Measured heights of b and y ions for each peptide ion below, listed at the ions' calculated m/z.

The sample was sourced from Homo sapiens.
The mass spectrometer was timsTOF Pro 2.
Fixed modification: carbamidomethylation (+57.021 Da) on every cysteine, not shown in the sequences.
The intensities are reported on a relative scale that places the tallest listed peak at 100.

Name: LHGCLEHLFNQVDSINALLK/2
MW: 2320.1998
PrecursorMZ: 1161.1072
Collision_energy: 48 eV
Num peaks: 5
558.361 80 y5
758.477 100 y7
873.504 17 y8
1107.540 63 b9
1448.710 59 b12

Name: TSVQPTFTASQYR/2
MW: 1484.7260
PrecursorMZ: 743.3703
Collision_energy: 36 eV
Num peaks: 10
338.182 34 y2
416.214 56 b4
513.267 31 b5
553.273 99 y4
624.310 49 y5
725.358 30 y6
872.426 53 y7
1070.526 100 y9
1198.585 80 y10
1297.654 12 y11

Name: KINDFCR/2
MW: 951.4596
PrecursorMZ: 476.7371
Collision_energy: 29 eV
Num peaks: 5
482.218 54 y3
597.245 97 y4
618.325 11 b5
711.288 100 y5
824.372 40 y6

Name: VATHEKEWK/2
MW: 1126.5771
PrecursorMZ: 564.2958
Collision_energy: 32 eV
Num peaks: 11
333.192 35 y2
409.219 81 b4
462.235 47 y3
538.262 69 b5
590.330 99 y4
666.357 27 b6
719.372 100 y5
795.400 64 b7
856.431 43 y6
957.479 61 y7
981.479 30 b8

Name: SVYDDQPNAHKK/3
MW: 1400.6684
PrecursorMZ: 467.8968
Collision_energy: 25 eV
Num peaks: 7
412.267 96 y3
469.246 89 y8++
526.760 82 y9++
608.291 100 y10++
694.399 50 y6
937.485 96 y8
1052.512 36 y9

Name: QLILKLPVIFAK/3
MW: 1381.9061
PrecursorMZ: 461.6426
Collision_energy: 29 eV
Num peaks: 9
218.150 100 y2
355.234 38 b3
365.218 70 y3
453.313 47 b8++
478.302 29 y4
577.371 36 y5
674.424 75 y6
787.508 56 y7
1028.687 20 y9

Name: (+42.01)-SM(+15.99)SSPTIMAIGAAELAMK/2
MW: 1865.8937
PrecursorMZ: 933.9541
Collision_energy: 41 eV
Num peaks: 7
277.085 100 b2
733.391 11 y7
893.374 51 b8
903.497 60 y9
964.411 22 b9
974.534 11 y10
1134.517 53 b11

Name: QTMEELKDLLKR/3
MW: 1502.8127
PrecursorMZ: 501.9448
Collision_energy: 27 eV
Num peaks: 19
303.214 7 y2
322.708 24 y5++
386.756 49 y6++
416.298 6 y3
443.298 13 y7++
507.819 33 y8++
529.382 37 y4
572.340 63 y9++
619.239 15 b5
637.860 20 y10++
644.409 100 y5
665.358 27 b11++
688.384 21 y11++
732.323 22 b6
772.504 32 y6
885.588 17 y7
1014.631 21 y8
1143.673 6 y9
1201.613 31 b10

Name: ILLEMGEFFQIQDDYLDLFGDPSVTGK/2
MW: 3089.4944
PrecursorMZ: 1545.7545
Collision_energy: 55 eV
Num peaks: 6
491.282 100 y5
588.335 76 y6
1020.536 24 y10
1208.602 22 b10
1248.647 80 y12
1411.710 22 y13

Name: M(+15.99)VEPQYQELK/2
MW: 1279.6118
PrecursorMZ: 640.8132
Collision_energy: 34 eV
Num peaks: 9
260.197 38 y2
376.154 100 b3
389.239 10 y3
517.298 25 y4
680.361 68 y5
764.328 76 b6
905.473 86 y7
1034.515 22 y8
1133.584 21 y9

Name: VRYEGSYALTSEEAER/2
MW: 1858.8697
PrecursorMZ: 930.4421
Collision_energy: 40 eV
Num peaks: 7
504.241 46 y4
548.283 96 b4
720.316 73 y6
1005.485 100 y9
1356.643 18 b12
1485.686 20 b13
1685.765 20 b15

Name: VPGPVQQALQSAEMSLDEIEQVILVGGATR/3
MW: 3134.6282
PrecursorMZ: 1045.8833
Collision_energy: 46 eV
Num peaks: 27
347.204 20 y3
351.203 7 b4
404.225 9 y4
450.271 19 b5
461.247 100 y5
560.315 52 y6
578.330 12 b6
673.399 48 y7
706.388 14 b7
777.425 8 b8
786.483 56 y8
885.552 26 y9
890.509 9 b9
1013.610 49 y10
1018.568 11 b10
1059.541 11 y20++
1105.600 4 b11
1142.653 23 y11
1176.637 13 b12
1255.737 14 y12
1305.680 22 b13
1384.779 4 y13
1436.720 19 b14
1499.806 6 y14
1523.752 8 b15
1612.891 3 y15
1636.836 3 b16

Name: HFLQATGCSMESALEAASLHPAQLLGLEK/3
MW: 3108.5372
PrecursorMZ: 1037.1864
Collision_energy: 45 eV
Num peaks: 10
597.314 18 b5
698.362 16 b6
724.417 84 y14++
968.578 35 y9
989.036 100 y19++
1071.491 54 b20++
1105.636 32 y10
1178.088 32 y22++
1218.720 35 y11
1332.649 38 b25++